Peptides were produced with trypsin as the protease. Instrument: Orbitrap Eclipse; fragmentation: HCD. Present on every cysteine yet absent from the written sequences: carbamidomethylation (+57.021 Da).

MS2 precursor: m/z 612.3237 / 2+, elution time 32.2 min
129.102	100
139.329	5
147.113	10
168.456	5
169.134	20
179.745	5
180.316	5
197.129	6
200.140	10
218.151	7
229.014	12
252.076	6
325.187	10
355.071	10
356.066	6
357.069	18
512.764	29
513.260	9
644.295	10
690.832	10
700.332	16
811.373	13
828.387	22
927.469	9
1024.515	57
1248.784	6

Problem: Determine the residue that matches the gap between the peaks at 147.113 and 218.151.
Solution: Difference 71.038, in line with alanine (A) (residue mass 71.037).

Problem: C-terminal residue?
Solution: The residue is lysine (K).

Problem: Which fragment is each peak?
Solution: 147.113 [y1 +K], 218.151 [y2 +A], 700.332 [y6], 828.387 [y7 +Q], 927.469 [y8 +V], 1024.515 [y9 +P], 512.764 [y9^2+], 200.140 [b2 +AK], 129.102 [y1-H2O], 811.373 [y7-NH3], 169.134 [PV-CO internal], 197.129 [PV internal], 325.187 [PVQ internal]

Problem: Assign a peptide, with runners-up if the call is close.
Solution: AKPVQGFDYAK
Estimated confidence: very high
Other possibilities: none close

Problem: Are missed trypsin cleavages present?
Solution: Missed sites: 0.

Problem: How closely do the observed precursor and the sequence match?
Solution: Theoretical m/z = 612.3246, thus error = -1.4 ppm.